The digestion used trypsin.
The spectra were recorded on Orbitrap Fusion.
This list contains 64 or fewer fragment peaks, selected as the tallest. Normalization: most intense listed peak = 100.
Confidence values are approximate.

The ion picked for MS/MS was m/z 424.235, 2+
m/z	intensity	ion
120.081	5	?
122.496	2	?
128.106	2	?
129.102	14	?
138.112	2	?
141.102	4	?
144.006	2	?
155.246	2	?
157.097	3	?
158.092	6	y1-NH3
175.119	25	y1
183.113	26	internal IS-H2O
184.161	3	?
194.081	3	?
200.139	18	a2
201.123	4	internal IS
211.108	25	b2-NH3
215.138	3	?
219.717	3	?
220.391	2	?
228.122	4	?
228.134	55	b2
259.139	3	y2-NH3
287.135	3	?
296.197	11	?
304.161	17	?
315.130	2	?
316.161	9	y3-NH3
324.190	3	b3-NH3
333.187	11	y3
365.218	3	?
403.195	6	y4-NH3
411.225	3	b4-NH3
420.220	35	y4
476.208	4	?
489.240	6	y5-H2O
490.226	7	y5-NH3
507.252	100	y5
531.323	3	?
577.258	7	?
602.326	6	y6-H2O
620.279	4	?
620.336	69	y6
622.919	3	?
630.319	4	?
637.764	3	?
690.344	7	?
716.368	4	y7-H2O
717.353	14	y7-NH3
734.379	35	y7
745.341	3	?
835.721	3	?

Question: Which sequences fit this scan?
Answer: LNISSGTR (99%)

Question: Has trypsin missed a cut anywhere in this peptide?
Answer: Missed cleavages: none.

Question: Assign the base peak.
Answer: m/z 507.252 = y5; the last 5 residues (SSGTR), charge 1+.

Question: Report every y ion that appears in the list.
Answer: y1, y3, y4, y5, y6 and y7.